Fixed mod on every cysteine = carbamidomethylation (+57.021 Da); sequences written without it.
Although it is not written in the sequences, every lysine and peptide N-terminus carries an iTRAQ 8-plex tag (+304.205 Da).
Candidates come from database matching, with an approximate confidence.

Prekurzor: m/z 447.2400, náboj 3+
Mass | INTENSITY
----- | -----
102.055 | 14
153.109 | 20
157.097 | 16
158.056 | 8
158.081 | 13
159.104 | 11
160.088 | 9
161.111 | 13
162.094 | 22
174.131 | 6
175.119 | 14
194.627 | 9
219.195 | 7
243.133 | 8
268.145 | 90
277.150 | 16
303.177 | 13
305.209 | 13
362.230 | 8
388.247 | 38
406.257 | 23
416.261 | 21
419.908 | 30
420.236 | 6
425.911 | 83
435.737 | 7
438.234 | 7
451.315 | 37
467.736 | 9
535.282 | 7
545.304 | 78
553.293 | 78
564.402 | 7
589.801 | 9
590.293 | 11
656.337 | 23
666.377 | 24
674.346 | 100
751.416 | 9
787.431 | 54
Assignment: TM(+15.99)IEELQR, probability 90%
Molecular formula: C49[13C]7H98N15[15N]O19S | Calculated monoisotopic mass: 1338.7120 Da | Error: -10.3 ppm | Matched intensity: 57% | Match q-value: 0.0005
Fragment matches: 102.055 -> imm. E, 175.119 -> y1, 243.133 -> internal-IE, 303.177 -> y2, 406.257 -> b1, 416.261 -> y3, 425.911 -> prec-64^3, 435.737 -> y7-64^2, 467.736 -> y7^2, 535.282 -> b2-18, 545.304 -> y4, 553.293 -> b2, 656.337 -> y5-18, 666.377 -> b3, 674.346 -> y5, 787.431 -> y6

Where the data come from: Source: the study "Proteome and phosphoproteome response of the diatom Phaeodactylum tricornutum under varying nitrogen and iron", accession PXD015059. The sample material stems from Phaeodactylum tricornutum. Experimental condition: material: cells. Digestion enzyme: trypsin. Recorded on LTQ Orbitrap Velos.